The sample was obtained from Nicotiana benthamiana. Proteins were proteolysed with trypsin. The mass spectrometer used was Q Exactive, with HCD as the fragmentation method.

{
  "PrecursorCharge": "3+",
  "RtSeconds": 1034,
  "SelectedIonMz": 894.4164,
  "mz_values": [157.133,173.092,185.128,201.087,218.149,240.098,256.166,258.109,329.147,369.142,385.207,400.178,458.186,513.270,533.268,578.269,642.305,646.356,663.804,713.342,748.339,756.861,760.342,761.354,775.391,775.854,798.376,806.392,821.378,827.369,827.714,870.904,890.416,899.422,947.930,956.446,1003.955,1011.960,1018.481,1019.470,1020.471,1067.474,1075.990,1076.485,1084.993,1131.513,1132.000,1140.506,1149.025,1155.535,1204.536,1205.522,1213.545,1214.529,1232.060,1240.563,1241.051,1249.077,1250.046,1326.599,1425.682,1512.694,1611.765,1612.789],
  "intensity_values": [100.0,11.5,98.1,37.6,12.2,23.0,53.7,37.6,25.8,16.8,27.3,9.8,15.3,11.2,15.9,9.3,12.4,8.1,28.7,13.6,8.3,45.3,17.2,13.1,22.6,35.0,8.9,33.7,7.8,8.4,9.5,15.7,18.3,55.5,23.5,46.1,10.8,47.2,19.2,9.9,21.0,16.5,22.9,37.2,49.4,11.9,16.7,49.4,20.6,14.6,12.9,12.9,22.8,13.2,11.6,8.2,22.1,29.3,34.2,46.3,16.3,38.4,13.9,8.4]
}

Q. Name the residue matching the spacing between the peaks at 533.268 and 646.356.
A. They sit 113.088 apart, and that matches leucine or isoleucine (L/I) (residue mass 113.084).

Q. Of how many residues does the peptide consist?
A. Its length is 25 residues.

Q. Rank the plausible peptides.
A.
1) AIAEQEQNGEVSVGNHQDELNNSAK | 0.99

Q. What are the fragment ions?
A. 218.149 [y2]; 533.268 [y5]; 646.356 [y6]; 775.391 [y7]; 890.416 [y8]; 1018.481 [y9]; 1155.535 [y10]; 578.269 [y10^2]; 1326.599 [y12]; 663.804 [y12^2]; 1425.682 [y13]; 713.342 [y13^2]; 1512.694 [y14]; 756.861 [y14^2]; 1611.765 [y15]; 806.392 [y15^2]; 870.904 [y16^2]; 899.422 [y17^2]; 956.446 [y18^2]; 1020.471 [y19^2]; 1084.993 [y20^2]; 1149.025 [y21^2]; 1213.545 [y22^2]; 1249.077 [y23^2]; 185.128 [b2]; 256.166 [b3]; 385.207 [b4]; 513.270 [b5]; 642.305 [b6]; 1132.000 [b21^2]; 748.339 [y14-NH3^2]; 947.930 [y18-NH3^2]; 1011.960 [y19-NH3^2]; 1075.990 [y20-H2O^2]; 1076.485 [y20-NH3^2]; 1140.506 [y21-NH3^2]; 1204.536 [y22-H2O^2]; 1240.563 [y23-NH3^2]; 157.133 [a2]; 173.092 [internal AE-CO]; 201.087 [internal AE]; 240.098 [internal EQ-H2O]; 258.109 [internal EQ]; 329.147 [internal AEQ]; 458.186 [internal AEQE]

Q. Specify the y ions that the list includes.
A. y2, y5, y6, y7, y8, y9, y10, y12, y13, y14, y15, y16, y17, y18, y19, y20, y21, y22 and y23.

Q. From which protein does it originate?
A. Nucleolar and coiled-body phosphoprotein 1 (LOC104210131, A0A1U7V4T4, Nicotiana sylvestris), residues 279 to 303.

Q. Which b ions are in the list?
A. b2, b3, b4, b5, b6 and b21.

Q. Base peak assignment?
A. m/z 157.133, ion a2, the first 2 residues (AI), charge 1+, minus CO.